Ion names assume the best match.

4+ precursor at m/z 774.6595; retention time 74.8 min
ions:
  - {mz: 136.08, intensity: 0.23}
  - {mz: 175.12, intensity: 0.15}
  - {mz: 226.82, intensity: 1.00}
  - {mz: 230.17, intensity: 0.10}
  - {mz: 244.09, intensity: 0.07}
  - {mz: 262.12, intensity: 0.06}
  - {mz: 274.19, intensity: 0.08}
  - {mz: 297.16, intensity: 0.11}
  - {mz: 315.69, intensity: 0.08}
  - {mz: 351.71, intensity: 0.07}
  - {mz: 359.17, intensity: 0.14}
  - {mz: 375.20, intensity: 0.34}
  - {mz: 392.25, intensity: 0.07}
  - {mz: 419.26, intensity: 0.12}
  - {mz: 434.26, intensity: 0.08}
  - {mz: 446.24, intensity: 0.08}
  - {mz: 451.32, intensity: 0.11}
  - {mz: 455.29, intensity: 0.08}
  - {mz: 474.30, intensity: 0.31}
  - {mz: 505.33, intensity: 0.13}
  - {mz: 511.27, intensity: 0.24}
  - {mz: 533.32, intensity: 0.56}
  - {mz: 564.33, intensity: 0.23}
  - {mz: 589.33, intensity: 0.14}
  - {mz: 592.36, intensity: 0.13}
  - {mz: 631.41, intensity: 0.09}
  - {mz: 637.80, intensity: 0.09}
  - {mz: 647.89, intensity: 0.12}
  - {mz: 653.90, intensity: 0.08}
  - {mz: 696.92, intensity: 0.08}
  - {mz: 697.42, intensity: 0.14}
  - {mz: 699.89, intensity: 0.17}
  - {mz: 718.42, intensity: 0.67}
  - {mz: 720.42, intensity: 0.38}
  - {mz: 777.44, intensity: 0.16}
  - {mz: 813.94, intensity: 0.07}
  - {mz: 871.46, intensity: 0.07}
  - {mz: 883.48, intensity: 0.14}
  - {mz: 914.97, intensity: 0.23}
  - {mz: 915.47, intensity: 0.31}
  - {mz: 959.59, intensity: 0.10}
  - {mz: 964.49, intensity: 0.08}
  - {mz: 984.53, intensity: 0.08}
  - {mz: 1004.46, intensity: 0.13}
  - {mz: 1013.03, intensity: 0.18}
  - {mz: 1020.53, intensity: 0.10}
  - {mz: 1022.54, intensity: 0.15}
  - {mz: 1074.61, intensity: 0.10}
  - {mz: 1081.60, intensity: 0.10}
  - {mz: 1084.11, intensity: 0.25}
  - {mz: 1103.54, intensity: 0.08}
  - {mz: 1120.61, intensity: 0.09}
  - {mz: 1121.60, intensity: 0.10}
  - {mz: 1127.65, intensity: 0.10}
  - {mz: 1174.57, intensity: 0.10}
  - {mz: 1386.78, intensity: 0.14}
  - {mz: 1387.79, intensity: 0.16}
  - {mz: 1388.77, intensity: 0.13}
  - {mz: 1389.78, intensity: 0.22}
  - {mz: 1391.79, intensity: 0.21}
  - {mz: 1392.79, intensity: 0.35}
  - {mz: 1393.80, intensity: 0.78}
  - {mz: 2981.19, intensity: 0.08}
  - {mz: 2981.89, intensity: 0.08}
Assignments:
mz,ion
136.08,immonium Y
175.12,y1
392.25,b1
505.33,b2
564.33,y6++
592.36,b3
699.89,y9++
720.42,b4
813.94,y11++
871.46,y12++
883.48,b5
914.97,y13++
915.47,y13++ isotope
964.49,y14++
984.53,b6
1013.03,y15++
1127.65,y6
Ranked matches:
- [TMTpro]-SLSQYTSPVSDLDGVDYPK[TMTpro]PYR	0.99
PTMs: a TMTpro tag on the N-terminus and a TMTpro tag on K19 | Chemical formula: C127[13C]14H217N29[15N]4O44 | Mass error: -0.6 ppm | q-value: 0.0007 | Cleavage: one end was not made by the enzyme | Residues the ladder does not order: L12-D13, G14-D16, Y17-Y21

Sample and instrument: Digestion enzyme: trypsin. The experiment used Orbitrap Fusion Lumos as its mass spectrometer.